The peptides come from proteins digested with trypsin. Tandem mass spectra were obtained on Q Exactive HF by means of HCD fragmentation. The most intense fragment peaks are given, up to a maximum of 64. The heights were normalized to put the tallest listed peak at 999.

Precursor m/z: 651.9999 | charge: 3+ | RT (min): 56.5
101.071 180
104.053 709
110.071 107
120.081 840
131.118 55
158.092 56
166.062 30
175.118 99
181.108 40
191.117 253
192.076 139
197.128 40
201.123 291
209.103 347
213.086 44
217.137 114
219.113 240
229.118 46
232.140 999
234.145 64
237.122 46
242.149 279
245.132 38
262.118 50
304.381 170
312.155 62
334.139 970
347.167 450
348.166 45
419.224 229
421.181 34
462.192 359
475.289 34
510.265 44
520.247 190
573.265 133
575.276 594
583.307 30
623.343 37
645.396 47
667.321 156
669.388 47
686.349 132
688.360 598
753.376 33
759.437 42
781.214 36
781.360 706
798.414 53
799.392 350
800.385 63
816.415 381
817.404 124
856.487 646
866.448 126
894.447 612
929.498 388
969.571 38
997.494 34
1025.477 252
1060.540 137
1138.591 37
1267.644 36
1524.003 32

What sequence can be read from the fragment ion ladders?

For the precursor at m/z 651.9999 in charge state 3+, the neutral mass is 1952.978 Da.

In the y series, reading runs from the C-terminus and begins at water plus a proton (19.018):
y1 175.118: +156.100 = R
y2 232.140: +57.022 = G
y3 347.167: +115.027 = D
y4 462.192: +115.025 = D
y5 575.276: +113.084 = L/I
y6 688.360: +113.084 = L/I
y7 816.415: +128.055 = Q
y8 929.498: +113.083 = L/I
y9 1060.540: +131.042 = M
Last y ion to MH+: 893.45 = an unassigned stretch

Here is the b series, read from the N-terminus and starting from a proton (1.007):
b2 209.103: +208.096 = tentatively A + H, order unknown
b4 421.181: +212.078 = tentatively D + P, order unknown
b5 520.247: +99.066 = V
b6 667.321: +147.074 = F
b7 781.360: +114.039 = N
b8 894.447: +113.087 = L/I
b9 1025.477: +131.030 = M

So far the sequence reads {208.096}{212.078}VFNLMLQLLDDGR, with masses in place of the unread parts. L is written for L/I.

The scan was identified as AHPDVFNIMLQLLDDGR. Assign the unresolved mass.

208.096 Da is AH, whose residues add up to 208.096.
212.078 Da is PD, whose residues add up to 212.080.
Calculated mass 1952.978 Da; observed 1952.978 Da.

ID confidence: 99%
Fragment matches: 101.071 = imm Q, 104.053 = imm M, 110.071 = imm H, 120.081 = imm F, 158.092 = y1-NH3, 175.118 = y1, 181.108 = a2, 201.123 = internal LD-CO, 209.103 = b2, 213.086 = internal PD, 217.137 = internal IM-CO, 229.118 = internal LD, 232.140 = y2, 242.149 = internal LQ, 245.132 = internal IM, 262.118 = internal FN, 312.155 = internal PDV, 347.167 = y3, 421.181 = b4, 462.192 = y4, 520.247 = b5, 573.265 = internal PDVFN, 575.276 = y5, 667.321 = b6, 686.349 = internal PDVFNI, 688.360 = y6, 781.360 = b7, 798.414 = y7-H2O, 799.392 = y7-NH3, 816.415 = y7, 866.448 = a8, 894.447 = b8, 929.498 = y8, 997.494 = a9, 1025.477 = b9, 1060.540 = y9
Apparently also in the isolation window: FADIPNGLGAISK (2+), giving 219.113 = b2, 234.145 = y2, 334.139 = b3, 475.289 = y5, 759.437 = y8, 856.487 = y9, 969.571 = y10